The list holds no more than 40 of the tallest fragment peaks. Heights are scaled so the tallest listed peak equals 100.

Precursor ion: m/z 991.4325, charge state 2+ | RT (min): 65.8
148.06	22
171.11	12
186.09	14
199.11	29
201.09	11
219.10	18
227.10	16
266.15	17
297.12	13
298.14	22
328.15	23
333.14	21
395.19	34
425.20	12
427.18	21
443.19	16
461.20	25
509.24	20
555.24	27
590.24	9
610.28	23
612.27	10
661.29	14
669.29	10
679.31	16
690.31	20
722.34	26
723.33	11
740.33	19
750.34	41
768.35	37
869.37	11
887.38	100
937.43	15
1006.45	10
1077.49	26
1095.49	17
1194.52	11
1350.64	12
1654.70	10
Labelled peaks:
y1 +E: 148.06
y2 +A: 219.10
y4 +GG: 333.14
y5 +Q: 461.20
y6 +E: 590.24
y7 +A: 661.29
y9 +PE: 887.38
y17: 1654.70
b2 +[+26.0157]-TA: 199.11
b3 +E: 328.15
b4 +P: 425.20
b7 +PAE: 722.34
b9 +NT: 937.43
b11 +SA: 1095.49
y2-H2O: 201.09
y5-H2O: 443.19
y9-H2O: 869.37
b10-H2O: 1006.45
b11-H2O: 1077.49
a2: 171.11
QG internal: 186.09
EP internal: 227.10
PPA internal: 266.15
AEP internal: 298.14
AEPP internal: 395.19
PEAE internal: 427.18
PPAEN internal: 509.24
PEAEQ internal: 555.24
PPAENT internal: 610.28
PEAEQG internal: 612.27
First choice: [+26.0157]-TAEPPAENTSAPEAEQGGAE, 70%
Observed mass: 1980.850 Da

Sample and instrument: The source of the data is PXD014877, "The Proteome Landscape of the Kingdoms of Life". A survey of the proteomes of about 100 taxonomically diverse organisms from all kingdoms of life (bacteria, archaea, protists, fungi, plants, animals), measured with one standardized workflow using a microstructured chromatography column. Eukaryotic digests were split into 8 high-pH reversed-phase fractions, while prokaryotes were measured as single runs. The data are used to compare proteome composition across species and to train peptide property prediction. The sample: organism: Gallus gallus; fraction: high-pH fraction 7. Digestion protease: trypsin. Fragmentation was carried out by HCD, with Q Exactive as the instrument.